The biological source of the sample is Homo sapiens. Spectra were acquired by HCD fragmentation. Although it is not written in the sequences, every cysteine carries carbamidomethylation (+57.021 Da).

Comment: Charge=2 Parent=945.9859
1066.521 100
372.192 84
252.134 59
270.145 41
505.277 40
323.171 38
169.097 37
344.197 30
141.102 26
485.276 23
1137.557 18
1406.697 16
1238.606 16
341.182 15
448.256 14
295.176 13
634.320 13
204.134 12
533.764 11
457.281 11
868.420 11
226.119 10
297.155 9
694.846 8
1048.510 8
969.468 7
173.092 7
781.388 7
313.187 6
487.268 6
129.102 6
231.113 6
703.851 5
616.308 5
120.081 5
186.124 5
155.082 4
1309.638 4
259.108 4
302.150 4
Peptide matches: {"[-17.0265]-QFLLPATAPTSFEGPFGK": 0.99}
Calculated monoisotopic mass: 1889.9564 Da
Bond coverage: 14 of 17
Peaks accounted for:
* 120.081 = imm F
* 129.102 = y1-18
* 141.102 = internal PA-28
* 155.082 = internal GP
* 169.097 = internal PA
* 173.092 = internal AT
* 186.124 = y2-18
* 204.134 = y2
* 231.113 = a2
* 252.134 = internal PAT-18
* 259.108 = b2
* 270.145 = internal PAT
* 302.150 = internal GPF
* 341.182 = internal PATA
* 344.197 = a3
* 372.192 = b3
* 448.256 = y4
* 457.281 = a4
* 485.276 = b4
* 505.277 = y5
* 533.764 = y10(2+)
* 616.308 = y6-18
* 634.320 = y6
* 694.846 = y14-18(2+)
* 703.851 = y14(2+)
* 781.388 = y7
* 868.420 = y8
* 969.468 = y9
* 1048.510 = y10-18
* 1066.521 = y10
* 1137.557 = y11
* 1238.606 = y12
* 1309.638 = y13
* 1406.697 = y14